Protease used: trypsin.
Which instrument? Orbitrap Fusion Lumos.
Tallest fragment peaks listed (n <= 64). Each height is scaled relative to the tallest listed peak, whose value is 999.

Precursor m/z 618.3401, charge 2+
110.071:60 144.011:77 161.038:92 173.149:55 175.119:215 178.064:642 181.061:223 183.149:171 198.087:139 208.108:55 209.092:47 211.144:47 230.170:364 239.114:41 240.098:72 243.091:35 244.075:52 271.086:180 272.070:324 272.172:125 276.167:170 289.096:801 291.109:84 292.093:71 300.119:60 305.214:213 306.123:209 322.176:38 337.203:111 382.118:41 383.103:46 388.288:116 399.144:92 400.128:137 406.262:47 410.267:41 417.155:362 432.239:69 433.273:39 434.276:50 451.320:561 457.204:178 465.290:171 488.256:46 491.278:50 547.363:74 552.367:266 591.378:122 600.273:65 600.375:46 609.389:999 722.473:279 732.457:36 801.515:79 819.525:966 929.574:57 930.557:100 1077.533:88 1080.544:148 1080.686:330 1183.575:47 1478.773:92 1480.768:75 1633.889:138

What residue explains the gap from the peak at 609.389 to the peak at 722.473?
Gap of 113.084 observed, consistent with residue mass 113.084 for leucine or isoleucine (L/I).

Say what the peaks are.
451.320 = y1, 552.367 = y2, 609.389 = y3, 722.473 = y4, 819.525 = y5, 410.267 = y5(2+), 289.096 = b2, 417.155 = b3, 591.378 = y3-H2O, 801.515 = y5-H2O, 929.574 = y6-H2O, 930.557 = y6-NH3, 465.290 = y6-H2O(2+), 271.086 = b2-H2O, 272.070 = b2-NH3, 399.144 = b3-H2O, 400.128 = b3-NH3, 183.149 = internal PI-CO, 211.144 = internal PI, 305.214 = whole tag

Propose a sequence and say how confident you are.
C(+57.02)QQPIGTK(+304.21)
Estimated confidence: confident, 99%

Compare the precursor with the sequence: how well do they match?
-0.6 ppm, based on a calculated m/z of 618.3405.

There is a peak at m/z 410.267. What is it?
The signal at m/z 410.267 corresponds to y5(2+), namely the last 5 residues (PIGTK), charge 2+.

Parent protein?
Four and a half LIM domains protein 2 (Fhl2, O70433), residues 132 to 139.

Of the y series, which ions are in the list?
y1, y2, y3, y4 and y5.